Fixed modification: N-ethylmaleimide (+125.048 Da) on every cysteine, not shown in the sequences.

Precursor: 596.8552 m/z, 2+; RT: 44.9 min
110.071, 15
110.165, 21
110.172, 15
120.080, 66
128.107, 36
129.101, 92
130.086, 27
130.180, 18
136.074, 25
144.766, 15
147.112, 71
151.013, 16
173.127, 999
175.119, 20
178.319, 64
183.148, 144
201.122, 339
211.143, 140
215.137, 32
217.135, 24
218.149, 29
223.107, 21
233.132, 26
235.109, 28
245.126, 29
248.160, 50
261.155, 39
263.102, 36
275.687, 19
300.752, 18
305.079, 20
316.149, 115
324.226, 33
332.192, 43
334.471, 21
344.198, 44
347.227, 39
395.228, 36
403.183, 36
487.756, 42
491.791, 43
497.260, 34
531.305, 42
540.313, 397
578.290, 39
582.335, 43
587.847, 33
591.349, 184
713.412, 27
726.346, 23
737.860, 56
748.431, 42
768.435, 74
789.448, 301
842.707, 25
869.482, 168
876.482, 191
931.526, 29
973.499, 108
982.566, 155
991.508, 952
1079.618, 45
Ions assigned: 147.112 = y1 +K; 261.155 = y2 +N; 332.192 = y3 +A; 582.335 = y5 +HI; 768.435 = y7 +SV; 869.482 = y8 +T; 982.566 = y9 +L; 491.791 = y9++; 1079.618 = y10 +P; 540.313 = y10++; 211.143 = b2 +LP; 324.226 = b3 +L; 748.431 = b7; 129.101 = y1-H2O; 130.086 = y1-NH3; 531.305 = y10-H2O++; 183.148 = a2; 587.847 = parent-H2O++; 110.071 = Imm-H
Proposed peptide: LPLTSVHIANK
Confidence: confident
Chemical formula: C54H93N15O15
Error: -1.4 ppm
Bond coverage: 9 of 10
Measured neutral mass: 1191.696 Da
Order not shown by the fragments: S5-V6
Probable co-eluting peptide: TVDSPTPFVTK/2 at m/z 596.32, with 201.122 = b2; 248.160 = y2; 316.149 = b3; 347.227 = y3; 403.183 = b4; 591.349 = y5; 789.448 = y7; 876.482 = y8; 991.508 = y9

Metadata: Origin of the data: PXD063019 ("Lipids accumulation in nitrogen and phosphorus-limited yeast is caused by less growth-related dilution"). Species listed for the study: Yarrowia lipolytica and Rhodotorula toruloides. The sample: strain: IFO0880; material: cells; method: label-free data-dependent acquisition, Orbitrap Fusion Lumos. Digestion protease: trypsin. MS/MS fragmentation: HCD.